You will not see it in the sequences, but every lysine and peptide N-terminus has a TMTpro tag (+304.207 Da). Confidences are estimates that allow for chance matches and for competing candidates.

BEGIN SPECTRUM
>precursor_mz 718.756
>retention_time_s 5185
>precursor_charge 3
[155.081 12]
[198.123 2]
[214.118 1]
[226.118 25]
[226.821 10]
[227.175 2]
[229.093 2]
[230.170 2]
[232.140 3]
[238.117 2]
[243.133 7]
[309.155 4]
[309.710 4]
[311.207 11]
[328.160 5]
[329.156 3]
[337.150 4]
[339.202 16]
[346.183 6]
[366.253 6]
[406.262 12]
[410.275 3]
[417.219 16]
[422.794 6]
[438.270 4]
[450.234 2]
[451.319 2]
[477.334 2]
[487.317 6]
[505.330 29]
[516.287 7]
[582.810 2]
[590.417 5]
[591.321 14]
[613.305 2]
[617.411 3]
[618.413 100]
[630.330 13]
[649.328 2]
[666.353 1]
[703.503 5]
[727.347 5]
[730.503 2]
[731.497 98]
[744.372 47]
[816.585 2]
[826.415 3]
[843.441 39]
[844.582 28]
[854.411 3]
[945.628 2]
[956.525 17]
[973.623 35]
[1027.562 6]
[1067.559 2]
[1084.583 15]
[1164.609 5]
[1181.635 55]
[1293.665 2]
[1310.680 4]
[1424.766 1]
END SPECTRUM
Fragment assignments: y2 +GR at 232.140, y3 +N at 346.183, y4 +A at 417.219, y5 +V at 516.287, y6 +N at 630.330, y7 +N at 744.372, y8 +V at 843.441, y9 +L at 956.525, y10 +A at 1027.562, y11 +G at 1084.583, y12 +P at 1181.635, y12 2+ at 591.321, y13 +E at 1310.680, b1 +T at 406.262, b2 +V at 505.330, b3 +L at 618.413, b4 +I at 731.497, b5 +L at 844.582, b6 +E at 973.623, y3-NH3 at 329.156, y6-NH3 at 613.305, y7-NH3 at 727.347, y8-NH3 at 826.415, y11-NH3 at 1067.559, y12-NH3 at 1164.609, y12-NH3 2+ at 582.810, b2-H2O at 487.317, a2 at 477.334, a3 at 590.417, a4 at 703.503, a5 at 816.585, a6 at 945.628, int PG at 155.081, int VN at 214.118, int PGA at 226.118, int LI at 227.175, int NN at 229.093, int LE at 243.133, int VNN at 328.160, int PGAL at 339.202, int PGALV at 438.270
Likeliest peptide: TVLILEPGALVNNVANGR (confident)
Modified residues: only the fixed ones
Calculated mass: 2153.2493 Da
Intensity explained: 90%
Bonds covered: 16 of 17
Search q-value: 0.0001
Source protein: histidine kinase (cheA, Q6MHS1)
Position in protein: 650-667
Neutral mass: 2153.246 Da
Residues whose order the peaks leave open: G17-R18

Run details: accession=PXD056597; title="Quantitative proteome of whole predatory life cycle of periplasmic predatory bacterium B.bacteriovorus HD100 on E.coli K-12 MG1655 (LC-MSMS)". The material is from Bdellovibrio bacteriovorus HD100. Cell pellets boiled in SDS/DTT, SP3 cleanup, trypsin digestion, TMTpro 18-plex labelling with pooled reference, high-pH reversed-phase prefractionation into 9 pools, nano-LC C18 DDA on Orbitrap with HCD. Experimental condition: strain: HD100 and K-12 MG1655; material: cell pellet; genotype: wild type; medium: Ca/HEPES buffer. The proteins were cleaved with trypsin. Which instrument? Orbitrap Fusion Lumos.